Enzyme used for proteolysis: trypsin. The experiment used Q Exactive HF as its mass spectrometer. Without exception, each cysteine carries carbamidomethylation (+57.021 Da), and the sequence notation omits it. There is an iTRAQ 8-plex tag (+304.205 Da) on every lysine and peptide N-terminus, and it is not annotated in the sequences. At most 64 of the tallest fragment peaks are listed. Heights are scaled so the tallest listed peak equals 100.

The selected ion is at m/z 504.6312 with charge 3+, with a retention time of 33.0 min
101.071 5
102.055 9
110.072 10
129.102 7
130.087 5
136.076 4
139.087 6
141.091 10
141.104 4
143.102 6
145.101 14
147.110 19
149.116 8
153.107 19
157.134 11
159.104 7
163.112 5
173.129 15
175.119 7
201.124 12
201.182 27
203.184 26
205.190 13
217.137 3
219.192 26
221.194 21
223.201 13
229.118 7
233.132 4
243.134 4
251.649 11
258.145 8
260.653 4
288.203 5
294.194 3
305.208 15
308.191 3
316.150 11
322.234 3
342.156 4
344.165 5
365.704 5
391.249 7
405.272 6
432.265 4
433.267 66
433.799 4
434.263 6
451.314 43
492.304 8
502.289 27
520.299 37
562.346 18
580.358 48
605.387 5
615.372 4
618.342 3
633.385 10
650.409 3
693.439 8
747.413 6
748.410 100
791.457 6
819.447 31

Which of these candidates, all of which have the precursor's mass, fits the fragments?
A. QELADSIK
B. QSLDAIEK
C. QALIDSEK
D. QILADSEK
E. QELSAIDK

B.

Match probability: 99%
Peak labels: 101.071 -> Imm-Q, 102.055 -> Imm-E, 173.129 -> SL-CO internal, 201.124 -> SL internal, 229.118 -> LD internal, 243.134 -> IE internal, 305.208 -> cleaved tag, 316.150 -> SLD internal, 405.272 -> a1+, 433.267 -> b1+, 451.314 -> y1+, 492.304 -> a2+, 502.289 -> b2-H2O+, 520.299 -> b2+, 562.346 -> y2-H2O+, 580.358 -> y2+, 605.387 -> a3+, 615.372 -> b3-H2O+, 633.385 -> b3+, 693.439 -> y3+, 748.410 -> b4+, 819.447 -> b5+